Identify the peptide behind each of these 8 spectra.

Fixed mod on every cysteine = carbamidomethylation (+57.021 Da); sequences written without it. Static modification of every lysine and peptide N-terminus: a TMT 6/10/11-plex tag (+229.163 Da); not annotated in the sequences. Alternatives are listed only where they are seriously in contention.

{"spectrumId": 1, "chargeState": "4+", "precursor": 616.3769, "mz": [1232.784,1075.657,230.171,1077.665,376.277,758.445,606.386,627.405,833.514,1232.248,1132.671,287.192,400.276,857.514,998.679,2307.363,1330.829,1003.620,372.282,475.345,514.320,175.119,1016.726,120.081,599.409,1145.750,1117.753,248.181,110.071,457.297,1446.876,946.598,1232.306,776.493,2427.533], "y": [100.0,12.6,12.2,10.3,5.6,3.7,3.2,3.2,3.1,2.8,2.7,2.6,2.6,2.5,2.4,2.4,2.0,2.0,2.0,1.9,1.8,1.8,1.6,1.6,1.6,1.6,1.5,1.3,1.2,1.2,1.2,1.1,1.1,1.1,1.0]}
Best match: ALKLNFANPPFKSTAR
Posterior probability: 90%
Next best: none found
Mods: only the fixed ones | Molecular formula: C106[13C]12H191N26[15N]3O27 | Calculated mass: 2461.4778 Da | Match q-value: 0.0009 | Taxon: Homo sapiens
Fragment ions:
175.119 y_1
1132.671 y_8
998.679 b_5
1145.750 b_6
1330.829 b_8
1117.753 a_6
120.081 imm(F)
230.171 intact tag

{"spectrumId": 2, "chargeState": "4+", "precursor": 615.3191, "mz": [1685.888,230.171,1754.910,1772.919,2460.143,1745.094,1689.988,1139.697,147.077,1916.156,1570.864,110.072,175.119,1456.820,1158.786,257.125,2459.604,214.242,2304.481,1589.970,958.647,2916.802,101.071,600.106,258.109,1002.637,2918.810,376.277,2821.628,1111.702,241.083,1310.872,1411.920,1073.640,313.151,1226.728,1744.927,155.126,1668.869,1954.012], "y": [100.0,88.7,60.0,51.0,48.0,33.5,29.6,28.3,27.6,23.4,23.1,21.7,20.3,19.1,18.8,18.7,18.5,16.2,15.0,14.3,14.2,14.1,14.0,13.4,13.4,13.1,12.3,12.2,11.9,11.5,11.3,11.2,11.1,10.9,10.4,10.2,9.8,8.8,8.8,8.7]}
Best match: SLQSKHSTENDSPTNVQQ
Posterior probability: 90%
Next best: none found
Mods: only the fixed ones | Molecular formula: C96[13C]8H170N28[15N]2O38 | Calculated mass: 2457.2501 Da | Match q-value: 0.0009 | Taxon: Homo sapiens
Fragment ions:
147.077 y_1
1002.637 b_5
1139.697 b_6
1226.728 b_7
1456.820 b_9
1570.864 b_10
1685.888 b_11
1772.919 b_12
257.125 y_2-18
258.109 y_2-17
1668.869 b_11-17
1754.910 b_12-18
1954.012 b_14-17
1111.702 a_6
1744.927 a_12
313.151 PTN internal
101.071 imm(Q)
110.072 imm(H)
230.171 intact tag

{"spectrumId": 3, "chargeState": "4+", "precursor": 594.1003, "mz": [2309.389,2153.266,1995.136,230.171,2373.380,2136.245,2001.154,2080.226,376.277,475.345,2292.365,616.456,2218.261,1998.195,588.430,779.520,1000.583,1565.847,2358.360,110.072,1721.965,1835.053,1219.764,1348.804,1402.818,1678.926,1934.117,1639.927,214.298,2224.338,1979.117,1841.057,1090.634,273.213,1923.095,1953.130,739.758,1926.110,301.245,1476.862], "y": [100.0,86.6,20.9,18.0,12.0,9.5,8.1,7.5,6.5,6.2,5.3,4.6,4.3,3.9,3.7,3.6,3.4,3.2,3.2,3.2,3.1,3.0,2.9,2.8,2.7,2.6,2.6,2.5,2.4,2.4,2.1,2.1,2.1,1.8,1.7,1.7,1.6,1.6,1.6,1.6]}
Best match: M(+15.99)KYQECNKIVK
Posterior probability: 90%
Next best: none found
Mods: oxidation on M1 | Molecular formula: C94[13C]16H185N21[15N]4O27S2 | Calculated mass: 2372.3731 Da | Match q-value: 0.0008 | Taxon: Homo sapiens
Fragment ions:
376.277 y_1
475.345 y_2
588.430 y_3
1219.764 y_6
1348.804 y_7
1476.862 y_8
1639.927 y_9
1090.634 b_5-64
1721.965 b_8-64
1835.053 b_9-64
1934.117 b_10-64
2373.380 prec
230.171 intact tag

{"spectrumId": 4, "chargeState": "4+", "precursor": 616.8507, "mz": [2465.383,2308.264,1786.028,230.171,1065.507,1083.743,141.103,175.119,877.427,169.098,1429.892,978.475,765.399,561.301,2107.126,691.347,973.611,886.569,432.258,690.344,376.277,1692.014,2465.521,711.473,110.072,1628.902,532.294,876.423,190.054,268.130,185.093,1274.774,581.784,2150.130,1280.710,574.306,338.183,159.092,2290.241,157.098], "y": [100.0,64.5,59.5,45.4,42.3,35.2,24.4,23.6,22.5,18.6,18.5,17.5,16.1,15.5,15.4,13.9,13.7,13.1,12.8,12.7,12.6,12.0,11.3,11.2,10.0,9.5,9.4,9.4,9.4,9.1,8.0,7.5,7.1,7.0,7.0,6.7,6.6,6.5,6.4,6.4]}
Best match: STNMASVDKGESAPVRK
Posterior probability: 90%
Next best: none found
Mods: only the fixed ones | Molecular formula: C96[13C]12H185N26[15N]3O33S | Calculated mass: 2463.3724 Da | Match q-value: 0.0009 | Taxon: Homo sapiens
Fragment ions:
376.277 y_1
886.569 y_6
1429.892 y_9
532.294 b_3
711.473 y_4-17
230.171 intact tag

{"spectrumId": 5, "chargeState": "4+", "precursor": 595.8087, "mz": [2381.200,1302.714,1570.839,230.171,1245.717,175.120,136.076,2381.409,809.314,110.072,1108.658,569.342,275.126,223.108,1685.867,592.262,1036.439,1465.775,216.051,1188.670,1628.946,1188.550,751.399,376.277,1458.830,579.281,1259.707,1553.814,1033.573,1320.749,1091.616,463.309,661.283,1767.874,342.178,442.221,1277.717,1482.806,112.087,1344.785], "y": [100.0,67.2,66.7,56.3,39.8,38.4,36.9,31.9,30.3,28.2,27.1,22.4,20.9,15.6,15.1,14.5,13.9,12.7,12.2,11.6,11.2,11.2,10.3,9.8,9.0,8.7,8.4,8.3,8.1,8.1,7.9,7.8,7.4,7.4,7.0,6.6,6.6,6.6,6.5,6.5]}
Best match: CSDCGLNVHKQCSK
Posterior probability: 99%
Next best: none found
Mods: only the fixed ones | Molecular formula: C89[13C]12H169N26[15N]3O30S3 | Calculated mass: 2379.2066 Da | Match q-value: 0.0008 | Taxon: Homo sapiens
Fragment ions:
376.277 y_1
463.309 y_2
751.399 y_4
1108.658 y_5
1245.717 y_6
1344.785 y_7
1458.830 y_8
1628.946 y_10
592.262 b_3
809.314 b_5
1036.439 b_7
110.072 imm(H)
230.171 intact tag

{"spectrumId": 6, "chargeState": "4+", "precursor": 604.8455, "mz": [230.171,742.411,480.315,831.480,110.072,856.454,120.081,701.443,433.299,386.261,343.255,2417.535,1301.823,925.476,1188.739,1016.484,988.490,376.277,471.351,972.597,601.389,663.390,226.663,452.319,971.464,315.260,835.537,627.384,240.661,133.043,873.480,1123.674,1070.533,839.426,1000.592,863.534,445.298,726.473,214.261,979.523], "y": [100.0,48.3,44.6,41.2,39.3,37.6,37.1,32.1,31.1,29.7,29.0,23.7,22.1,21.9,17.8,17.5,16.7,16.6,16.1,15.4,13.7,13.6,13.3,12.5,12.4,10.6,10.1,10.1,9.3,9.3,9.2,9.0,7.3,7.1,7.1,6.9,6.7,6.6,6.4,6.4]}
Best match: LHFDNCVLKPATEGK
Posterior probability: 99%
Next best: none found
Mods: only the fixed ones | Molecular formula: C100[13C]12H181N24[15N]3O29S | Calculated mass: 2415.3553 Da | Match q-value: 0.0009 | Taxon: Homo sapiens
Fragment ions:
376.277 y_1
433.299 y_2
663.390 y_4
831.480 y_6
1188.739 y_7
1301.823 y_8
343.255 b_1
480.315 b_2
240.661 b_2^2+
627.384 b_3
742.411 b_4
856.454 b_5
1016.484 b_6
839.426 b_5-17
315.260 a_1
452.319 a_2
988.490 a_6
471.351 LK internal
110.072 imm(H)
120.081 imm(F)
133.043 imm(C(cam))
230.171 intact tag

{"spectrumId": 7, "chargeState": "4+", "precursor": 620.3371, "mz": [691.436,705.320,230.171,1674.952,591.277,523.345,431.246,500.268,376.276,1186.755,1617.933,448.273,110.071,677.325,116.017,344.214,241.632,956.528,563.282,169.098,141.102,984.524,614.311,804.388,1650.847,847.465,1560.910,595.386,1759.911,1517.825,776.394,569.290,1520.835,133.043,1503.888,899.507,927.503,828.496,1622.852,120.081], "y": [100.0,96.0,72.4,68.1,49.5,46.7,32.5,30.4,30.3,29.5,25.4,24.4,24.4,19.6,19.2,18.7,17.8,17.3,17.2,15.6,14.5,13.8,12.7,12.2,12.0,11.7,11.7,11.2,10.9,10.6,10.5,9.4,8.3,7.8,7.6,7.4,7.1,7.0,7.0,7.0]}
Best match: NSCNVGGGGGGFKHPAFK
Posterior probability: 99%
Next best: none found
Mods: only the fixed ones | Molecular formula: C101[13C]12H175N28[15N]3O29S | Calculated mass: 2477.3206 Da | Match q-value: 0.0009 | Taxon: Homo sapiens
Fragment ions:
376.276 y_1
523.345 y_2
691.436 y_4
828.496 y_5
1503.888 y_10
1560.910 y_11
1617.933 y_12
1674.952 y_13
344.214 b_1
431.246 b_2
591.277 b_3
705.320 b_4
804.388 b_5
1650.847 b_13
563.282 a_3
677.325 a_4
776.394 a_5
1622.852 a_13
141.102 PA-28 internal
169.098 PA internal
110.071 imm(H)
120.081 imm(F)
133.043 imm(C(cam))
230.171 intact tag

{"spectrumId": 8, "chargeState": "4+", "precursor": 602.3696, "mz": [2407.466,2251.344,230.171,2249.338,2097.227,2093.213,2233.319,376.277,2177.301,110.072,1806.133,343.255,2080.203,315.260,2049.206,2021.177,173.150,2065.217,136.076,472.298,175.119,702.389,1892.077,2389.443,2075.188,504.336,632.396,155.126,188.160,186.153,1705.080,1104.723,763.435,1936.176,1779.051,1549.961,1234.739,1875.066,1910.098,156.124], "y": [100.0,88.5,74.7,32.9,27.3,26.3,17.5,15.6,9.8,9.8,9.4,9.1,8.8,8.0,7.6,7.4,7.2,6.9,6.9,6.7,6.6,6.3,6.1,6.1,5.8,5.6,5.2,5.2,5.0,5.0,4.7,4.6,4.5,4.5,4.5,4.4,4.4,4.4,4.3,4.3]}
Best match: IETEIKNKMQQK
Posterior probability: 90%
Next best: none found
Mods: only the fixed ones | Molecular formula: C95[13C]16H192N22[15N]4O29S | Calculated mass: 2405.4487 Da | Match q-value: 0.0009 | Taxon: Homo sapiens
Fragment ions:
376.277 y_1
504.336 y_2
632.396 y_3
763.435 y_4
1234.739 y_6
1705.080 y_8
343.255 b_1
472.298 b_2
702.389 b_4
315.260 a_1
230.171 intact tag

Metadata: Source species: Homo sapiens. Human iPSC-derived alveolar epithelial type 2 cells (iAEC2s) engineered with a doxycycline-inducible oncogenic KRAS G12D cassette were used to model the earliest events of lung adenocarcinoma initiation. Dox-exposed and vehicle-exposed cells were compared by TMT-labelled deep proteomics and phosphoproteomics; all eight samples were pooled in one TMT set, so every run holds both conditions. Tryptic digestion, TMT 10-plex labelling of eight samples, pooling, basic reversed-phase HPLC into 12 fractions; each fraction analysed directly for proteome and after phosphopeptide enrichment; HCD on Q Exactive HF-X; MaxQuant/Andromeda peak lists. Protease: trypsin. Measurements were performed with Q Exactive HF-X as the instrument. The peak lists were processed by MaxQuant, which moves fragments of known charge to their 1+ m/z.